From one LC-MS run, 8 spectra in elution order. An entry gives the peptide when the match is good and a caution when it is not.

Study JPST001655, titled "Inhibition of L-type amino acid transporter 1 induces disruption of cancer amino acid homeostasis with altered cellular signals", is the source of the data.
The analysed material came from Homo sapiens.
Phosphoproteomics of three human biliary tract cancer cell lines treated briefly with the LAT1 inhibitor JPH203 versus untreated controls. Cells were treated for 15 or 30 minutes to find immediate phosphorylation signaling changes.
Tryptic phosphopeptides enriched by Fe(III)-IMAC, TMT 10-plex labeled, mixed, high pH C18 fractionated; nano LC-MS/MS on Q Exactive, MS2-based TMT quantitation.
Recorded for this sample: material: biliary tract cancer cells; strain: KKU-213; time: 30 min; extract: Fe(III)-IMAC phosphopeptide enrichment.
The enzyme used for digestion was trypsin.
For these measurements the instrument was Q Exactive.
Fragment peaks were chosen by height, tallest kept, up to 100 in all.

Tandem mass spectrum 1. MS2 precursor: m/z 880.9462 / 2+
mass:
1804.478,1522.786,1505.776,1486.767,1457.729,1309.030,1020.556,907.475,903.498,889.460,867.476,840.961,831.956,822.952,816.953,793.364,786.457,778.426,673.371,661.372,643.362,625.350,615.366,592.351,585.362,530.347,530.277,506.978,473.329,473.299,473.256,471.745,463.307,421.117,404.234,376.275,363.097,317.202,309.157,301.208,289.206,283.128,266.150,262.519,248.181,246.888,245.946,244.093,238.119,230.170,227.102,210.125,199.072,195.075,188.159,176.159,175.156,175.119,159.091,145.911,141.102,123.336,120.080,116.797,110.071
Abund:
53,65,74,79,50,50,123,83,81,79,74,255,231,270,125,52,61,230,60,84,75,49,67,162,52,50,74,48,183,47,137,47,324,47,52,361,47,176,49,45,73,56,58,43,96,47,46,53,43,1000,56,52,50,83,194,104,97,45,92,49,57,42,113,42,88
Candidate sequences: {"(tmt)-SSS(ph)GLLEWESK(tmt)": 0.98}
Chemical formula: C69[13C]8H124N15[15N]2O27P
Fragment annotation:
- 376.275: y1
- 463.307: y2
- 592.351: y3
- 778.426: y4
- 907.475: y5
- 1020.556: y6
- 317.202: b1
- 404.234: b2
- 889.460: y5-H2O
- 473.256: b3-H3PO4
- 530.277: b4-H3PO4
- 643.362: b5-H3PO4
- 289.206: a1
- 831.956: precursor-H3PO4++
- 159.091: Imm-W
- 230.170: cleaved tag

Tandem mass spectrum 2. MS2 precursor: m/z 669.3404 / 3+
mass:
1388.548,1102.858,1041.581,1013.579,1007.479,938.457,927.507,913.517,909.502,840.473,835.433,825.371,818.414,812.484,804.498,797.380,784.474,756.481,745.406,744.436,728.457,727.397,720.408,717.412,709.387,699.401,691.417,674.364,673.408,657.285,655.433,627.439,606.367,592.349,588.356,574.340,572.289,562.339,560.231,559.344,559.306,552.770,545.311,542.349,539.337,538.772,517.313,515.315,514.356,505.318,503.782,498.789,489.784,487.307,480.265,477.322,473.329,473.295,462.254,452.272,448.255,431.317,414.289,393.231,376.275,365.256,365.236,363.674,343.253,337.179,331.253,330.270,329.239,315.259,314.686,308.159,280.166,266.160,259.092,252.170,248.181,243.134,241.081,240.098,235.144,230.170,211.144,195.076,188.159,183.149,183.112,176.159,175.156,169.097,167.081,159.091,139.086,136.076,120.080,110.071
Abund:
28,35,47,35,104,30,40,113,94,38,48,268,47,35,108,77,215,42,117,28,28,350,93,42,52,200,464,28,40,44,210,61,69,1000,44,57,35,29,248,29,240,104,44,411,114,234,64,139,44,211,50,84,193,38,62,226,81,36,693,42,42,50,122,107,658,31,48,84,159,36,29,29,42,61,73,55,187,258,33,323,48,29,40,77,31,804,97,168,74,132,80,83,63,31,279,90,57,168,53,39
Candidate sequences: {"(tmt)-YS(ph)PPAIS(ph)PLVSEK(tmt)": 0.99}
Chemical formula: C80[13C]8H144N16[15N]2O30P2
Fragment annotation:
- 376.275: y1
- 505.318: y2
- 592.349: y3
- 691.417: y4
- 804.498: y5
- 393.231: b1
- 560.231: b2
- 657.285: b3
- 825.371: b5
- 938.457: b6
- 487.307: y2-H2O
- 574.340: y3-H2O
- 673.408: y4-H2O
- 462.254: b2-H3PO4
- 559.306: b3-H3PO4
- 727.397: b5-H3PO4
- 840.473: b6-H3PO4
- 1007.479: b7-H3PO4
- 365.236: a1
- 797.380: a5
- 136.076: Imm-Y
- 230.170: cleaved tag

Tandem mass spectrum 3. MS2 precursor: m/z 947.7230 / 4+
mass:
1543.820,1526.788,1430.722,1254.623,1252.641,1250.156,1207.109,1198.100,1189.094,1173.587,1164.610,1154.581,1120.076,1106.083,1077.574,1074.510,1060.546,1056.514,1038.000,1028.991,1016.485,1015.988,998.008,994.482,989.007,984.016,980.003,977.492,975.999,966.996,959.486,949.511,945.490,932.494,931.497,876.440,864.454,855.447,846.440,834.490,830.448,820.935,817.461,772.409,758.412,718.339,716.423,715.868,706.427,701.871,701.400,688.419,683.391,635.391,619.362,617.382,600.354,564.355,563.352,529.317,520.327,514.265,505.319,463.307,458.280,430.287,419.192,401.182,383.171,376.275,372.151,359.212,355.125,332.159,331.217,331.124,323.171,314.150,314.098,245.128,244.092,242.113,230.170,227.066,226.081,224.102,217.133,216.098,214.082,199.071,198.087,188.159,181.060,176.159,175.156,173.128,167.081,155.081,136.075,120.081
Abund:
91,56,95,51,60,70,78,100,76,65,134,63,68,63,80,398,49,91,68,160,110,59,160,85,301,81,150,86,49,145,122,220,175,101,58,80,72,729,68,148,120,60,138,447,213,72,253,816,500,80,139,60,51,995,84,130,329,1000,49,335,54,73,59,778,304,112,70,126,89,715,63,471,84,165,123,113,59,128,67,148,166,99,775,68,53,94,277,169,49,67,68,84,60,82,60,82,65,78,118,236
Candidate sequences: {"(tmt)-EVAATEEDVTRLPS(ph)PTSPFSSLSQDQAATSK(tmt)": 0.55, "(tmt)-EVAATEEDVTRLPSPTS(ph)PFSSLSQDQAATSK(tmt)": 0.35, "(tmt)-EVAATEEDVTRLPSPT(ph)SPFSSLSQDQAATSK(tmt)": 0.05}
The site of the modification is ambiguous.
Fragment annotation for the first candidate:
- 376.275: y1
- 463.307: y2
- 564.355: y3
- 635.391: y4
- 706.427: y5
- 834.490: y6
- 949.511: y7
- 1077.574: y8
- 1164.610: y9
- 359.212: b1
- 458.280: b2
- 529.317: b3
- 600.354: b4
- 701.400: b5
- 830.448: b6
- 959.486: b7
- 1074.510: b8
- 1173.587: b9
- 1430.722: b11
- 715.868: b11++
- 1543.820: b12
- 772.409: b12++
- 820.935: b13++
- 617.382: y4-H2O
- 688.419: y5-H2O
- 817.461: y6-NH3
- 931.497: y7-H2O
- 932.494: y7-NH3
- 1060.546: y8-NH3
- 683.391: b5-H2O
- 1526.788: b12-NH3
- 855.447: b14-H3PO4++
- 994.482: b16-H2O++
- 998.008: b17-H3PO4++
- 1038.000: b17-H2O++
- 1120.076: b19-H3PO4++
- 1207.109: b21-H3PO4++
- 331.217: a1
- 430.287: a2
- 198.087: internal SQ-H2O
- 216.098: internal SQ
- 217.133: internal PF-CO
- 244.092: internal QD
- 245.128: internal PF
- 314.150: internal SPF-H2O
- 331.124: internal SQD
- 332.159: internal SPF
- 372.151: internal QDQ
- 419.192: internal SPFS
- 120.081: Imm-F
- 230.170: cleaved tag

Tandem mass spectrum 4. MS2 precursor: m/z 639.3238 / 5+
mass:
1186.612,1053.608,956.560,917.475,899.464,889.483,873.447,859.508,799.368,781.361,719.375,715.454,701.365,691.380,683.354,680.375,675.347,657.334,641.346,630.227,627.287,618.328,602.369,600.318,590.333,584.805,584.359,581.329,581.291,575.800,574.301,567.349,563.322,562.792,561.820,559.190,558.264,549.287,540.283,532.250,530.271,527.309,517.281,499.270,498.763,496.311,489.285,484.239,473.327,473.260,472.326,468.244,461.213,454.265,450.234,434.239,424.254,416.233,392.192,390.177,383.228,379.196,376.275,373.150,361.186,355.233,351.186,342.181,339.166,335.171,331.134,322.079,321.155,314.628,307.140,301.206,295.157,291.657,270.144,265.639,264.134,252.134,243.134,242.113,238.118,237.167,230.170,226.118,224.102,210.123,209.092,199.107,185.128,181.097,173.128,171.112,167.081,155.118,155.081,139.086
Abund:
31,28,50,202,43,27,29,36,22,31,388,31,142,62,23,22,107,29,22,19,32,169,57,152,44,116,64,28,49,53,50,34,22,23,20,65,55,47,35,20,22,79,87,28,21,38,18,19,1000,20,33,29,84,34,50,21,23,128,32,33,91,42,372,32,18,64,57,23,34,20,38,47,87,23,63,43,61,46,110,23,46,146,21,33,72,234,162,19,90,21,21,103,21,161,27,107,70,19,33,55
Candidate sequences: {"(tmt)-ADTTTPT(ph)PTAILAPGSPAS(ph)PPGSLEPK(tmt)": 0.40, "(tmt)-ADTTTPTPT(ph)AILAPGSPAS(ph)PPGSLEPK(tmt)": 0.30, "(tmt)-ADTTTPT(ph)PTAILAPGS(ph)PASPPGSLEPK(tmt)": 0.10, "(tmt)-ADTTTPTPT(ph)AILAPGS(ph)PASPPGSLEPK(tmt)": 0.10}
The site of the modification is ambiguous.
Fragment annotation for the first candidate:
- 376.275: y1
- 473.327: y2
- 237.167: y2++
- 602.369: y3
- 715.454: y4
- 859.508: y6
- 956.560: y7
- 1053.608: y8
- 527.309: y8++
- 301.206: b1
- 416.233: b2
- 517.281: b3
- 618.328: b4
- 719.375: b5
- 584.359: y3-H2O
- 561.820: y9-H3PO4++
- 499.270: b3-H2O
- 600.318: b4-H2O
- 701.365: b5-H2O
- 899.464: b7-H3PO4
- 489.285: a3
- 590.333: a4
- 691.380: a5
- 155.081: internal PG
- 171.112: internal TP-CO
- 181.097: internal TP-H2O
- 185.128: internal AI
- 199.107: internal TP
- 224.102: internal PGS-H2O
- 226.118: internal APG
- 242.113: internal PGS
- 243.134: internal LE
- 252.134: internal PPG
- 270.144: internal PTA
- 339.166: internal PGSP
- 383.228: internal PTAI
- 484.239: internal PGSLE
- 496.311: internal PTAIL
- 567.349: internal PTAILA
- 581.291: internal PPGSLE
- 230.170: cleaved tag

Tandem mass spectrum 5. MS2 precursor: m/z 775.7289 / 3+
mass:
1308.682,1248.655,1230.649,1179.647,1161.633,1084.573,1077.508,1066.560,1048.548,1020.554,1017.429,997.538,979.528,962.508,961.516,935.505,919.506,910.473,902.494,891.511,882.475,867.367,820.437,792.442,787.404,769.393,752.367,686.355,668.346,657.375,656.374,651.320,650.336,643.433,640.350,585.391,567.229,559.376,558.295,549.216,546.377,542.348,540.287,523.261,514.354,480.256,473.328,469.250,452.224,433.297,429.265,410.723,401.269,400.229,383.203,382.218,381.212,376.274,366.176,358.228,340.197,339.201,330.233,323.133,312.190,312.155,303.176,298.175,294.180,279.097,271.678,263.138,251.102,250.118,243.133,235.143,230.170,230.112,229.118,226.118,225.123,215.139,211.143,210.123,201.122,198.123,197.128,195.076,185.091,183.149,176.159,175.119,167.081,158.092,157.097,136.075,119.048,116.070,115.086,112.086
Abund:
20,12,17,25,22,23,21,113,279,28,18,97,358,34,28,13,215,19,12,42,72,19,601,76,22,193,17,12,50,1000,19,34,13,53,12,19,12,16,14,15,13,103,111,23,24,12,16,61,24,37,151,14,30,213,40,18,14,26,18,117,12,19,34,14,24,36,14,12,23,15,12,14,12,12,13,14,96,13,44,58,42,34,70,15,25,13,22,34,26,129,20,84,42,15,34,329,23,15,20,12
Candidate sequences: {"(tmt)-QALDYVELSPLTQAS(ph)PQR": 0.99}
Chemical formula: C96[13C]4H163N25[15N]O35P
Fragment annotation:
- 175.119: y1
- 303.176: y2
- 400.229: y3
- 567.229: y4
- 867.367: y7
- 1077.508: y9
- 358.228: b1
- 429.265: b2
- 542.348: b3
- 657.375: b4
- 820.437: b5
- 919.506: b6
- 1048.548: b7
- 1161.633: b8
- 1248.655: b9
- 158.092: y1-NH3
- 382.218: y3-H2O
- 383.203: y3-NH3
- 469.250: y4-H3PO4
- 549.216: y4-H2O
- 540.287: y5-H3PO4
- 668.346: y6-H3PO4
- 769.393: y7-H3PO4
- 882.475: y8-H3PO4
- 979.528: y9-H3PO4
- 1066.560: y10-H3PO4
- 1179.647: y11-H3PO4
- 1308.682: y12-H3PO4
- 640.350: b4-NH3
- 1230.649: b9-H2O
- 330.233: a1
- 401.269: a2
- 514.354: a3
- 792.442: a5
- 891.511: a6
- 1020.554: a7
- 157.097: internal SP-CO
- 167.081: internal SP-H2O
- 183.149: internal PL-CO
- 185.091: internal SP
- 197.128: internal LT-H2O
- 198.123: internal PQ-CO
- 201.122: internal LS
- 211.143: internal PL
- 215.139: internal LT
- 225.123: internal EL-H2O
- 226.118: internal PQ
- 229.118: internal LD
- 230.112: internal TQ
- 235.143: internal YV-CO
- 243.133: internal EL
- 251.102: internal DY-CO
- 263.138: internal YV
- 279.097: internal DY
- 294.180: internal PLT-H2O
- 298.175: internal LSP
- 312.190: internal PLT
- 112.086: Imm-R-NH3
- 136.075: Imm-Y
- 230.170: cleaved tag

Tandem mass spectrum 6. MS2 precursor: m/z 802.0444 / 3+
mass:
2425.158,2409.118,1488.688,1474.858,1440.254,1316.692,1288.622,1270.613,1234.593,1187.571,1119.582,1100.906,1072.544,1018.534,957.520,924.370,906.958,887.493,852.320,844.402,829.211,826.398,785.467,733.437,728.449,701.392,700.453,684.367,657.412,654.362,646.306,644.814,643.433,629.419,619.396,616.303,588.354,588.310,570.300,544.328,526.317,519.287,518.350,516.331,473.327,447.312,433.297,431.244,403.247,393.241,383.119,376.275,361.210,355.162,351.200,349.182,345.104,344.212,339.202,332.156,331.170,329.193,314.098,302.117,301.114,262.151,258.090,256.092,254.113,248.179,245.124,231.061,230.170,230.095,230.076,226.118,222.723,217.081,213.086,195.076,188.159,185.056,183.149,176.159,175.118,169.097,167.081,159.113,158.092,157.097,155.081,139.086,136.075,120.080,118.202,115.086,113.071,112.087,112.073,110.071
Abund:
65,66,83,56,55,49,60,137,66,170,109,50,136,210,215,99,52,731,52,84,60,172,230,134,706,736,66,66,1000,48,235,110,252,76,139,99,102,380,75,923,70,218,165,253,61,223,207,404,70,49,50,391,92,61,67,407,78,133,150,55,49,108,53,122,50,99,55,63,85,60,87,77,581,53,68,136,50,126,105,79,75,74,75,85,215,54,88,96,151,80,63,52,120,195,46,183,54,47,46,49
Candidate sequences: {"(tmt)-NSLLAGGDDDTMSVIS(ph)GISSR": 0.99}
Chemical formula: C92[13C]4H164N26[15N]O40PS
Fragment annotation:
- 175.118: y1
- 262.151: y2
- 349.182: y3
- 519.287: y5
- 344.212: b1
- 431.244: b2
- 544.328: b3
- 657.412: b4
- 728.449: b5
- 785.467: b6
- 957.520: b8
- 1072.544: b9
- 1187.571: b10
- 1288.622: b11
- 158.092: y1-NH3
- 245.124: y2-NH3
- 331.170: y3-H2O
- 332.156: y3-NH3
- 588.310: y6-H3PO4
- 701.392: y7-H3PO4
- 351.200: y7-H3PO4++
- 887.493: y9-H3PO4
- 1018.534: y10-H3PO4
- 1119.582: y11-H3PO4
- 526.317: b3-H2O
- 1270.613: b11-H2O
- 1488.688: b13-H2O
- 403.247: a2
- 516.331: a3
- 629.419: a4
- 700.453: a5
- 217.081: internal DT
- 230.076: internal GGD
- 231.061: internal DD
- 301.114: internal AGGD
- 345.104: internal GGDD
- 112.087: Imm-R-NH3
- 230.170: cleaved tag

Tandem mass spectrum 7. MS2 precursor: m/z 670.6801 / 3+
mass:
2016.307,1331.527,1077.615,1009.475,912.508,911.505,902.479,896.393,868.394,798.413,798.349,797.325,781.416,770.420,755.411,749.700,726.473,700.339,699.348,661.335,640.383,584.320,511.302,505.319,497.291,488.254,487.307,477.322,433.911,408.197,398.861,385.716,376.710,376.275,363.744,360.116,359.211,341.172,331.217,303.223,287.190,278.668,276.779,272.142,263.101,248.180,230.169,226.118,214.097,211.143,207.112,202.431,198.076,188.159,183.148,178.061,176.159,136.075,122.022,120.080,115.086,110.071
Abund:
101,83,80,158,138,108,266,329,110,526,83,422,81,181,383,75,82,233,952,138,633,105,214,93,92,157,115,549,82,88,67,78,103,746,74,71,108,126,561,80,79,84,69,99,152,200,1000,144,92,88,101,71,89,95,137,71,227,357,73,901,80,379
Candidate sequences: {"(tmt)-TPS(ph)SDVLVFDYTK(tmt)": 0.60, "(tmt)-TPSS(ph)DVLVFDYTK(tmt)": 0.35}
The site of the modification is ambiguous.
Fragment annotation for the first candidate:
- 376.275: y1
- 477.322: y2
- 640.383: y3
- 755.411: y4
- 902.479: y5
- 331.217: b1
- 797.325: b5
- 896.393: b6
- 1009.475: b7
- 497.291: b3-H3PO4
- 584.320: b4-H3PO4
- 699.348: b5-H3PO4
- 798.413: b6-H3PO4
- 911.505: b7-H3PO4
- 303.223: a1
- 868.394: a6
- 263.101: internal FD
- 120.080: Imm-F
- 136.075: Imm-Y
- 230.169: cleaved tag

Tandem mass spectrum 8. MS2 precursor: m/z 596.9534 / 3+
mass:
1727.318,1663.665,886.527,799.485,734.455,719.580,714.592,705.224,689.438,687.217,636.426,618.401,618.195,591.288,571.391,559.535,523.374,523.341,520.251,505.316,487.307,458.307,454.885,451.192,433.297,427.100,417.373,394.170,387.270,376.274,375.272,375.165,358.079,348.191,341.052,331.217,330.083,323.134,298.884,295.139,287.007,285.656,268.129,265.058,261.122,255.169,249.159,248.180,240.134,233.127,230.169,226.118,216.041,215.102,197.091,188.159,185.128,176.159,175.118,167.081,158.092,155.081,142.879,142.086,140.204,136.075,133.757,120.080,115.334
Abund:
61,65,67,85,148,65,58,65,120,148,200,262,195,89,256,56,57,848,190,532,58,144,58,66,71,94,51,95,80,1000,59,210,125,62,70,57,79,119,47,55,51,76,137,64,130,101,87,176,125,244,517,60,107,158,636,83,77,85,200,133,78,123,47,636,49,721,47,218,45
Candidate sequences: {"(ac)-ATAPYNY(ph)SYIFK(tmt)": 0.40, "(ac)-ATAPY(ph)NYSYIFK(tmt)": 0.30, "(ac)-ATAPYNYS(ph)YIFK(tmt)": 0.20}
The site of the modification is ambiguous.
Fragment annotation for the first candidate:
- 376.274: y1
- 523.341: y2
- 636.426: y3
- 799.485: y4
- 886.527: y5
- 215.102: b2
- 197.091: b2-H2O
- 268.129: b3-H2O
- 375.165: internal PYN
- 618.195: internal PYNY(ph)
- 705.224: internal PYNY(ph)S
- 120.080: Imm-F
- 136.075: Imm-Y
- 216.041: Imm-Y(ph)
- 230.169: cleaved tag